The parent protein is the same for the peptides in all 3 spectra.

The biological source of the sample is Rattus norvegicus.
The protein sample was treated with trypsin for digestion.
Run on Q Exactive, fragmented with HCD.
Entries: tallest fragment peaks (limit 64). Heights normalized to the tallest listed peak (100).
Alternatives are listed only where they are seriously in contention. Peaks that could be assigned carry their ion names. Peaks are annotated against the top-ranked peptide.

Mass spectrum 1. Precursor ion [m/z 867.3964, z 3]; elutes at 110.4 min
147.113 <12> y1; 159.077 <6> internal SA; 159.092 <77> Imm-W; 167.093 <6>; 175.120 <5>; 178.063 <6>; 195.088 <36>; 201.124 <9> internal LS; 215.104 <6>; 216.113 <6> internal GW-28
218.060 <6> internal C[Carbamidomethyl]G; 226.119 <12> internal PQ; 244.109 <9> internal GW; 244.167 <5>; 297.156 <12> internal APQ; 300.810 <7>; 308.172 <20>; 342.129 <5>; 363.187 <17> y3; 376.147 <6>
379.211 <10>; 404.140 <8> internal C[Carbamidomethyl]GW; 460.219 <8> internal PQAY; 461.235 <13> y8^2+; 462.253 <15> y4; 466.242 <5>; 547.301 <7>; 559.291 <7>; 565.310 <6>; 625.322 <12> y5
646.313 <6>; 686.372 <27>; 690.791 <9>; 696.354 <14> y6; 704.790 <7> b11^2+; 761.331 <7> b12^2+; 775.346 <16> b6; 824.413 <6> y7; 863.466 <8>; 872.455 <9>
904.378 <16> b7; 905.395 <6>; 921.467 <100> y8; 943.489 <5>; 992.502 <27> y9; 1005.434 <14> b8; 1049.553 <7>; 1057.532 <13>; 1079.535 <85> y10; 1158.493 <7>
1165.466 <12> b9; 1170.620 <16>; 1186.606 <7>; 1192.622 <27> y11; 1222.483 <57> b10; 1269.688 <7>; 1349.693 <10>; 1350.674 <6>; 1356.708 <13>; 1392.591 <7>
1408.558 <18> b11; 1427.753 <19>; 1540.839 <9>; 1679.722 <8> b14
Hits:
  DM[Oxidation]NRLEETC[Carbamidomethyl]GWLSAPQAYVSEK | very high
Probable second peptide in the scan: GHIASVLNAWPEDVVK [z=2] - b2 195.088, b3 308.172, b4 379.211, b5 466.242, b6 565.310, y6 686.372, b9 863.466, y7 872.455, y8 943.489, b10 1049.553, y9 1057.532, y10 1170.620, y11 1269.688, y12 1356.708, y13 1427.753, y14 1540.839

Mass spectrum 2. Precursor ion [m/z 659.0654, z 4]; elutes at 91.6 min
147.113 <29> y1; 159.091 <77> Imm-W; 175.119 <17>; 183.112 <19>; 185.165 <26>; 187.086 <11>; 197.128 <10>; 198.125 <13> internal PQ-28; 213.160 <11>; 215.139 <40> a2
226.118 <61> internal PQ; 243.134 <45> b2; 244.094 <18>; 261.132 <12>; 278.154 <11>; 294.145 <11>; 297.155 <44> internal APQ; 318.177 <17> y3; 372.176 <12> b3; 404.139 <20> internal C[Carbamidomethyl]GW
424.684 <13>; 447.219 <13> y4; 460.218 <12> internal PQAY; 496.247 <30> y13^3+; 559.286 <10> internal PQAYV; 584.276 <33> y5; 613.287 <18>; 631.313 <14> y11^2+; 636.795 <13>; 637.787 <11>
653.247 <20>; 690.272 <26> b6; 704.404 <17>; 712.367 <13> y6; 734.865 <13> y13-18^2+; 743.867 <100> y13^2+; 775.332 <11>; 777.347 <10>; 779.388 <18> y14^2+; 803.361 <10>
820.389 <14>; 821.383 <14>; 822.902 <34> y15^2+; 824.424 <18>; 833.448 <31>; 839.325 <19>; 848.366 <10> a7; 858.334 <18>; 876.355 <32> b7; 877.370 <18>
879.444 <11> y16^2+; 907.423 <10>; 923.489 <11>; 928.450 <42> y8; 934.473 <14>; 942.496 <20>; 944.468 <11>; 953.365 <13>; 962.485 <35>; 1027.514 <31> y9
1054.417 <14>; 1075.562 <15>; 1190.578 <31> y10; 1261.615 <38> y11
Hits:
  LEETC[Carbamidomethyl]GWLSAPQAYVSEKHEGNK | very high
Probable second peptide in the scan: ENLEEEAIIMK [z=2] - b2 244.094, y2 278.154, y6 704.404, y7 833.448, y8 962.485, y9 1075.562

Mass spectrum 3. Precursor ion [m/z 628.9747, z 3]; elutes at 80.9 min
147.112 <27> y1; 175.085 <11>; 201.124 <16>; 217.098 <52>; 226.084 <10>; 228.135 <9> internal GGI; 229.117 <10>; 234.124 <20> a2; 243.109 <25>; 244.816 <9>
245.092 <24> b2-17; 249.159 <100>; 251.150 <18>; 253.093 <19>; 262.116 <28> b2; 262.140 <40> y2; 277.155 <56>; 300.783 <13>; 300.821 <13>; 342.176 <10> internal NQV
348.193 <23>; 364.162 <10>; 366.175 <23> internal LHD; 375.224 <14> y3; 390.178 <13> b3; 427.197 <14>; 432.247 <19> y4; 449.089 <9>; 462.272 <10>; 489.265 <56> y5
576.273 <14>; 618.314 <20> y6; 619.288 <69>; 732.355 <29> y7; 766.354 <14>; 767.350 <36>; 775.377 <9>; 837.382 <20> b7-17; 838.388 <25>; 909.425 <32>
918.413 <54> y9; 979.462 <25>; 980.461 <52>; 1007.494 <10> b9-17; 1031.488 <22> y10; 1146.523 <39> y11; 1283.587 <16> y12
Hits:
  FNQVLHDIGENEGGIDK | very high

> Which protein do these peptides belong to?
1,4-alpha-glucan branching enzyme (Gbe1, A0A0G2JTB2).

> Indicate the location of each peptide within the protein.
FNQVLHDIGENEGGIDK (52-68), DMNRLEETCGWLSAPQAYVSEK (611-632), LEETCGWLSAPQAYVSEKHEGNK (615-637).

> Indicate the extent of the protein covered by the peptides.
Of 727 residues, they cover 44 (6%).